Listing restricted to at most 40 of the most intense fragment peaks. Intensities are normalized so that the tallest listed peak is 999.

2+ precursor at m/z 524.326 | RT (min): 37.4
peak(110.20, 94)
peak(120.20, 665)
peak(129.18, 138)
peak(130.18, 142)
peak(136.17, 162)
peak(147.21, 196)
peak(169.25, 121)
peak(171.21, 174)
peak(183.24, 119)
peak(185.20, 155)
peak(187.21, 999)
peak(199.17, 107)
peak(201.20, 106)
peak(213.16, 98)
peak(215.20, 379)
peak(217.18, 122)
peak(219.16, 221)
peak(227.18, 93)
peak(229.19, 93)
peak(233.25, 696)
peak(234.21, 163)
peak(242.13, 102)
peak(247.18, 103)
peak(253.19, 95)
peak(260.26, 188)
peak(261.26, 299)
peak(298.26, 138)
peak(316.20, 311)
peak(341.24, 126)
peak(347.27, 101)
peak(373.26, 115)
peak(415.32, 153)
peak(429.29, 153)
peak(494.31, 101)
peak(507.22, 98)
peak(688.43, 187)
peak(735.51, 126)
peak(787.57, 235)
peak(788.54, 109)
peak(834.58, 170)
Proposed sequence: LFVSEVIIK
Match probability: 99%
Modifications: none
Calculated monoisotopic mass: 1046.6376 Da
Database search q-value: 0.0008
Species: Apis mellifera
Neutral mass: 1046.637 Da
Fragment assignments:
120.20	imm(F)
129.18	y1-H2O+
130.18	y1-NH3+
147.21	y1+
233.25	a2+
260.26	y2+
261.26	b2+
373.26	y3+
429.29	b4-H2O+
688.43	y6+
787.57	y7+

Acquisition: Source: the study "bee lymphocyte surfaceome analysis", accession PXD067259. Source species: Apis mellifera. Recorded for this sample: material: hemocytes; extract: cell-surface tryptic shaving peptides. Proteins were subjected to digestion with trypsin. Tandem mass spectra were obtained on Orbitrap Exploris 240 by means of HCD fragmentation. Fragment tolerance: 0.5 m/z.